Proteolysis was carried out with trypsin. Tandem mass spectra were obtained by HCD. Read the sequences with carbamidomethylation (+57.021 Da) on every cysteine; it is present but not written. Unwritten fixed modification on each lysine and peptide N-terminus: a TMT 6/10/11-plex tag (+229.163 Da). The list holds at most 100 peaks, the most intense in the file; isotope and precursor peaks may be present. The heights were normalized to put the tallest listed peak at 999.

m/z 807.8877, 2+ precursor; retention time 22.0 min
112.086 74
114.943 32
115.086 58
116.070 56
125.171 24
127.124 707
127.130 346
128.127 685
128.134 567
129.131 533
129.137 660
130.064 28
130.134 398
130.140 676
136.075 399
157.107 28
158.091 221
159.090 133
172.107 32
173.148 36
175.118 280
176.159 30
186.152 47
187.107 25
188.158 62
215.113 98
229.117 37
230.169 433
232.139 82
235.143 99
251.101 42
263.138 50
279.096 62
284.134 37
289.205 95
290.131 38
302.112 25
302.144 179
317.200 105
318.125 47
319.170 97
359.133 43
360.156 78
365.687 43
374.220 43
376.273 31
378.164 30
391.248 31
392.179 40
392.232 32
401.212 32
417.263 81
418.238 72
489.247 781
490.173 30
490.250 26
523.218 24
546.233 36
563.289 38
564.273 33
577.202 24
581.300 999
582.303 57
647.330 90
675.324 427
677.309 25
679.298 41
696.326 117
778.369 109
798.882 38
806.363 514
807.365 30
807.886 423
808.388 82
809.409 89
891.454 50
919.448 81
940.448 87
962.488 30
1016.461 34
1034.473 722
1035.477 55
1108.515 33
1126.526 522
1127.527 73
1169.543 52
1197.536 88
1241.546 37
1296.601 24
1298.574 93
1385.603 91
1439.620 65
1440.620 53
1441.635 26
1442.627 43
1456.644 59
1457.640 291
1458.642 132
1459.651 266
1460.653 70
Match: SGDWMIDYVSGR (firm, 99%)
Mass error: -6.3 ppm; Intensity explained: 83%; Bonds covered: 10 of 11; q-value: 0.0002; Residues the ladder does not order: M5-I6
Ions assigned: y5 = 581.300, b3 = 489.247, b7 = 1034.473, tag reporter = 127.124, tag reporter = 128.127, tag reporter = 130.140, tag reporter = 129.137, tag reporter = 128.134, tag reporter = 129.131, y9 = 1126.526, intact tag = 230.169, b4 = 675.324, prec++ = 807.886, imm Y = 136.075, tag reporter = 130.134, tag reporter = 127.130, y1 = 175.118, y1-NH3 = 158.091, y3-NH3 = 302.144, imm W = 159.090, y6 = 696.326, b1 = 317.200, internal-YV-CO = 235.143, y2-NH3 = 215.113, y3 = 319.170, a1 = 289.205, y11 = 1298.574, a4 = 647.330, b8 = 1197.536, y8 = 940.448, y2 = 232.139, prec++ M+1 = 808.388, b6 = 919.448, internal-MID = 360.156, imm R-NH3 = 112.086, y9 M+1 = 1127.527, y4 = 418.238, internal-DY = 279.096, y5 M+1 = 582.303, b7 M+1 = 1035.477, a8 = 1169.543, a6 = 891.454, internal-YV = 263.138, internal-WM = 318.125, b2 = 374.220, internal-GDW = 359.133, internal-DY-CO = 251.101, y6-NH3 = 679.298, internal-IDY = 392.179, internal-WM-CO = 290.131, y5-H2O = 563.289, prec-H2O++ = 798.882, y10 = 1241.546, internal-ID = 229.117, internal-DWMI = 546.233, b7-H2O = 1016.461, y9-H2O = 1108.515, y5-NH3 = 564.273, y4-NH3 = 401.212, internal-GDWM = 490.173, internal-DYV = 378.164, y1-H2O = 157.107, b3 M+1 = 490.250, internal-DW = 302.112, internal-VS = 187.107, internal-MIDY = 523.218, b9 = 1296.601